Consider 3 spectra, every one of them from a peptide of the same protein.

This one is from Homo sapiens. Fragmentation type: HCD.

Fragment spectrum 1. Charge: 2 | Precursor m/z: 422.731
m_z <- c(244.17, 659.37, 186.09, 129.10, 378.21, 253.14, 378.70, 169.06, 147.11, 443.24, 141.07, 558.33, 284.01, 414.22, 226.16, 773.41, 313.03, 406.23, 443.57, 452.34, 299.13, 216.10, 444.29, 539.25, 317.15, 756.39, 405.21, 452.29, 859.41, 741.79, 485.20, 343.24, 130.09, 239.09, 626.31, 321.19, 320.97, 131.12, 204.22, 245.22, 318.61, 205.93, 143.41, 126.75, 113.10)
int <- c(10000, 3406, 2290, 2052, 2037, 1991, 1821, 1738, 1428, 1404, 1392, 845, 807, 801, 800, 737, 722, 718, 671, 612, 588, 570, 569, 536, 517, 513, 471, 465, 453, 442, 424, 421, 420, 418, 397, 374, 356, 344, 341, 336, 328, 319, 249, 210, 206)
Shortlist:
1) ANTNTVPK, probability 99%
Fragment assignments: 129.10 (y1-H2O), 130.09 (y1-NH3), 147.11 (y1), 169.06 (b2-NH3), 186.09 (b2), 216.10 (int(NT)), 226.16 (y2-H2O), 244.17 (y2), 299.13 (int(TNT-H2O)), 317.15 (int(TNT)), 321.19 (y6-H2O++), 343.24 (y3), 378.21 (y7-H2O++), 378.70 (y7-NH3++), 414.22 (precursor-NH3++), 444.29 (y4), 485.20 (b5-NH3), 558.33 (y5), 659.37 (y6), 756.39 (y7-NH3), 773.41 (y7)

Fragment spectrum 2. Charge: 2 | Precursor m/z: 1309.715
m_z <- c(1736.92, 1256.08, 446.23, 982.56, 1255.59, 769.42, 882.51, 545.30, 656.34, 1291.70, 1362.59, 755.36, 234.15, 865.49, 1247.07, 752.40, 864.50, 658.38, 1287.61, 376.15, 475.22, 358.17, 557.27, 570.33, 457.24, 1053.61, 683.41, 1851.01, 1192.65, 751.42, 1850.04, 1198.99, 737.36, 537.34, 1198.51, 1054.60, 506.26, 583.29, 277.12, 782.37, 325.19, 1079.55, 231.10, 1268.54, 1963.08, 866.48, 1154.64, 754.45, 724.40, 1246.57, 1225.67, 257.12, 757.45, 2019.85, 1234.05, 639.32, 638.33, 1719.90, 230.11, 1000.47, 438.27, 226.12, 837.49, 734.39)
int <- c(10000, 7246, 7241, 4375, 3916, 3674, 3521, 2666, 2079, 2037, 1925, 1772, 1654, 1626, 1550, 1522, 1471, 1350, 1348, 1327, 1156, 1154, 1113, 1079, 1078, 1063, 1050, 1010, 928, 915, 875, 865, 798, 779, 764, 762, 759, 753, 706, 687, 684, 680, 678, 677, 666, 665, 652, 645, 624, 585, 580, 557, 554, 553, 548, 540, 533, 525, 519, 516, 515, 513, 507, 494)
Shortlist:
1) AQTQQVLIPASQQATAPQVIVPDSK, probability 99%
Fragment assignments: 226.12 (int(PQ)), 230.11 (int(QT)), 234.15 (y2), 257.12 (int(QQ)), 325.19 (int(PQV)), 358.17 (int(QTQ)), 438.27 (int(PQVI)), 446.23 (y4), 457.24 (int(TQQV)), 537.34 (int(PQVIV)), 545.30 (y5), 557.27 (b5), 583.29 (int(PASQQA)), 638.33 (b6-H2O), 656.34 (b6), 658.38 (y6), 751.42 (b7-H2O), 757.45 (y7), 769.42 (b7), 864.50 (b8-H2O), 865.49 (b8-H2O M+1), 882.51 (b8), 982.56 (y9), 1154.64 (y11), 1225.67 (y12), 1719.90 (y17-NH3), 1736.92 (y17), 1963.08 (y19)

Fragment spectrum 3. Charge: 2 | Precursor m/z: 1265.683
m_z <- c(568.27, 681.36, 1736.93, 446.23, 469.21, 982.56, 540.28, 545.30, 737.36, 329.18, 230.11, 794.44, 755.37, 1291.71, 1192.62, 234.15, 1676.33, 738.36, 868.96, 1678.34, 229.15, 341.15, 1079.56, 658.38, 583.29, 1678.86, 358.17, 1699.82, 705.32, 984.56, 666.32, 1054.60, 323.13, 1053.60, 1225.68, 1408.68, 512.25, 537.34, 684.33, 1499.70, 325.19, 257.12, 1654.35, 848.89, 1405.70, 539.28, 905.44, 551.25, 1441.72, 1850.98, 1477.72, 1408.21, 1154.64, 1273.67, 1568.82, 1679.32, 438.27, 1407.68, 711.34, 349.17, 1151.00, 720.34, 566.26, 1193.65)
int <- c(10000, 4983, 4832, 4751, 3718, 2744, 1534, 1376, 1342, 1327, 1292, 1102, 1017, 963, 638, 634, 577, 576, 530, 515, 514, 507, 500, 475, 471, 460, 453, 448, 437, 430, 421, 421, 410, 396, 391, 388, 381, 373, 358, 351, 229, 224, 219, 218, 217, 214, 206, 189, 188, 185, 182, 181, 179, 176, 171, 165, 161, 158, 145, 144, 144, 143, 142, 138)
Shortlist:
1) (-17.03)-QTQQVLIPASQQATAPQVIVPDSK, probability 99%
Fragment assignments: 230.11 (int(TQ)), 234.15 (y2), 257.12 (int(QQ)), 323.13 (b3-H2O), 325.19 (int(PQV)), 341.15 (b3), 349.17 (y3), 358.17 (int(TQQ)), 438.27 (int(PQVI)), 446.23 (y4), 469.21 (b4), 512.25 (int(PASQQ)), 537.34 (int(PQVIV)), 540.28 (a5), 545.30 (y5), 551.25 (b5-NH3), 568.27 (b5), 583.29 (int(PASQQA)), 658.38 (y6), 681.36 (b6), 794.44 (b7), 868.96 (y17++), 982.56 (y9), 1053.60 (y10), 1054.60 (y10 M+1), 1154.64 (y11), 1225.68 (y12), 1568.82 (y15), 1736.93 (y17)

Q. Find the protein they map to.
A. Transcription initiation factor IIA subunit 1 (GTF2A1, P52655).

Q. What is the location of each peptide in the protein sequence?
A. ANTNTVPK (5-12), AQTQQVLIPASQQATAPQVIVPDSK (100-124), QTQQVLIPASQQATAPQVIVPDSK (101-124).

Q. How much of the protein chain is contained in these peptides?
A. 9% coverage, from 33 of 376 residues.